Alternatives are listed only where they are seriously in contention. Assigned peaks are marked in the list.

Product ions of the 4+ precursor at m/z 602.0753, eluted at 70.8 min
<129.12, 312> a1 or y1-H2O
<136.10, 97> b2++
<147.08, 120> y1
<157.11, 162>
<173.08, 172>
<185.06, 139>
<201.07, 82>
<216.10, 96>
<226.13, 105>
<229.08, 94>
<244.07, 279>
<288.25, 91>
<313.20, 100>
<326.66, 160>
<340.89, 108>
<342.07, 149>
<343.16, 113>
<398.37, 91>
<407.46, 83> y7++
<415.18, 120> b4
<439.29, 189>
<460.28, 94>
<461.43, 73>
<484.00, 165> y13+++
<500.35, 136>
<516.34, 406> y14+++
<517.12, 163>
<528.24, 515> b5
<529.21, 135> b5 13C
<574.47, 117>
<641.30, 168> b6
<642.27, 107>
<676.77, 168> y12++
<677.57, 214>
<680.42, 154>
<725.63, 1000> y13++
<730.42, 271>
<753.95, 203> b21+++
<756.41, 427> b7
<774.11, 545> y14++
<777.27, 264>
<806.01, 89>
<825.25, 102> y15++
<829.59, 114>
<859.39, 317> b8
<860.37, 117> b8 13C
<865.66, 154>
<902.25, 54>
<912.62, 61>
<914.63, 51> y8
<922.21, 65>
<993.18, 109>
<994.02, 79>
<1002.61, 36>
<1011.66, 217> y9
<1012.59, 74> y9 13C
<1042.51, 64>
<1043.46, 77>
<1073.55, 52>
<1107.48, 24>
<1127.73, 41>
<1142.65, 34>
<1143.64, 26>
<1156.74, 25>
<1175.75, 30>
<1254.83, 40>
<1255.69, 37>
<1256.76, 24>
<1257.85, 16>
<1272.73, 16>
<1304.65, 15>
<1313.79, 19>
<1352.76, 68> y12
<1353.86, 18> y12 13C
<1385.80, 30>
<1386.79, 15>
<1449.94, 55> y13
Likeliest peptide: RNGSLLDCPPPEDPTIAQLLKK
Confidence: very strong, 98%
Modifications: none; Theoretical neutral mass: 2404.2784 Da; Mass error: -2.6 ppm; Bond coverage: 12 of 21; Protein match: Phosphoinositide 3-kinase regulatory subunit 4 (Pik3r4, Q8VD65); Species: Mus musculus; Order not shown by the fragments: R1-N2, G3-S4, P11-D13, I16-K21

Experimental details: The sample material stems from Mus musculus. The sample: strain: Swiss; material: brain synaptic membrane fraction; time: postnatal day 15. The proteins were cleaved with trypsin. Spectra were recorded on Orbitrap Fusion using HCD fragmentation. MS2 resolution: low (0.5 m/z tolerance).